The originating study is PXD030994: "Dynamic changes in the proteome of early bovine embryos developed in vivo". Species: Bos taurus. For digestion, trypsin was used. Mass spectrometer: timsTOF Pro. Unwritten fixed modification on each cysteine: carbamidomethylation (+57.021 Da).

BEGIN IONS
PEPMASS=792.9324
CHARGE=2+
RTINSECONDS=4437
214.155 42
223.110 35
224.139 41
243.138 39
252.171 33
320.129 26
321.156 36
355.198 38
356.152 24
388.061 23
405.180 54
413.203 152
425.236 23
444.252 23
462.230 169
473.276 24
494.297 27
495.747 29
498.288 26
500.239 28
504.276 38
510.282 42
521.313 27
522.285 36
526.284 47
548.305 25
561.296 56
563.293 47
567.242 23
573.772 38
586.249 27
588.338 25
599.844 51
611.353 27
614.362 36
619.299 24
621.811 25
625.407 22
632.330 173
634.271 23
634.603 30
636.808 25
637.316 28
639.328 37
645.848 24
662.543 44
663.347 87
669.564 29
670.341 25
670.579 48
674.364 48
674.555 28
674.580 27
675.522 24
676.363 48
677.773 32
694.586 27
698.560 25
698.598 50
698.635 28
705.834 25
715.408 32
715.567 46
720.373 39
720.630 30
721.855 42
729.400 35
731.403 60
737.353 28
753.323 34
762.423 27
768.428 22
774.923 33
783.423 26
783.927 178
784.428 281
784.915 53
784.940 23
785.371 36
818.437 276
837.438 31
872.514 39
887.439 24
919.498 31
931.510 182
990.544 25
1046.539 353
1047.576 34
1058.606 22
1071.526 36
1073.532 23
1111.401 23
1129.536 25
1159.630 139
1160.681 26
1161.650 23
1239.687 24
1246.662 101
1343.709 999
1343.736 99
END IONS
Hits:
1. QLPSIDISVAVATDR (almost certain)
Modified residues: none; Theoretical neutral mass: 1583.8519 Da; Mass error: -1.0 ppm; Intensity explained: 58%; Cleavages seen: 10 of 14; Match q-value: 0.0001; Precursor neutral mass: 1583.850 Da
Peak identities: y13 (1343.709), y10 (1046.539), precursor-NH3 2+ (784.428), y8 (818.437), y9 (931.510), precursor-H2O 2+ (783.927), y6 (632.330), y4 (462.230), internal PSID (413.203), y11 (1159.630), y12 (1246.662), y13-H2O 2+ (663.347), y7 (731.403), y5 (561.296), internal PSIDI (526.284), a2 (214.155), b2-H2O (224.139), b5-NH3 (522.285), b8-NH3 (837.438), b6-NH3 (637.316), b5-H2O (521.313)